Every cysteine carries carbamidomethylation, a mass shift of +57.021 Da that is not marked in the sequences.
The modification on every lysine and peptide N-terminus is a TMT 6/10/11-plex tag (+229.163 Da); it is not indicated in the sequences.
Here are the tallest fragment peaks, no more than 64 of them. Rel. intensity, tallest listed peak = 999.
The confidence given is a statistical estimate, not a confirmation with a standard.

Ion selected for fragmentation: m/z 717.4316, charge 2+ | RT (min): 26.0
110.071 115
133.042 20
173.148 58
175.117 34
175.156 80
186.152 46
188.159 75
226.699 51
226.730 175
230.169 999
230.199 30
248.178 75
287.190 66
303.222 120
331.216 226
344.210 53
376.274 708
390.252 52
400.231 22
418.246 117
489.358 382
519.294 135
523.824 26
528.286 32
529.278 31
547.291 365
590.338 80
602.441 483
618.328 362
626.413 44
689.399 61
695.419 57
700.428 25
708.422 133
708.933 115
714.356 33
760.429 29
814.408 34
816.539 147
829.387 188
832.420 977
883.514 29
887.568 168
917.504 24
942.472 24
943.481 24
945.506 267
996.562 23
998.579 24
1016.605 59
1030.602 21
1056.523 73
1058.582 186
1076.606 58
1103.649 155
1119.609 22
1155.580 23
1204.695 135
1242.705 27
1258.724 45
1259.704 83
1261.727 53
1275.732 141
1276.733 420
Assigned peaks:
* 230.169 = cleaved tag
* 303.222 = a1
* 331.216 = b1
* 376.274 = y1
* 390.252 = a2
* 400.231 = b2-H2O
* 418.246 = b2
* 489.358 = y2
* 519.294 = a3
* 529.278 = b3-H2O
* 547.291 = b3
* 590.338 = a4
* 602.441 = y3
* 618.328 = b4
* 708.422 = precursor-H2O²⁺
* 708.933 = precursor-H2O²⁺+i
* 814.408 = b6-H2O
* 816.539 = y5
* 832.420 = b6
* 887.568 = y6
* 917.504 = a7
* 945.506 = b7
* 1016.605 = y7
* 1030.602 = a8
* 1058.582 = b8
* 1103.649 = y8
Peptide candidates:
  TSEAVDILK (almost certain, 99%)
PTMs: only the fixed ones | Chemical formula: C58[13C]8H114N12[15N]2O20 | Monoisotopic mass: 1432.8543 Da | Mass error: -3.9 ppm | Cleavages seen: 7 of 8 | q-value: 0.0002 | Precursor neutral mass: 1432.849 Da

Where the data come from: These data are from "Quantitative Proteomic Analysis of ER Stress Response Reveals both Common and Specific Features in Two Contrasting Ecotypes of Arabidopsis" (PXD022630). Species of origin: Arabidopsis thaliana. Sample conditions: material: whole seedlings. The protein sample was treated with trypsin for digestion. Instrument used: Q Exactive. Fragmentation used: HCD.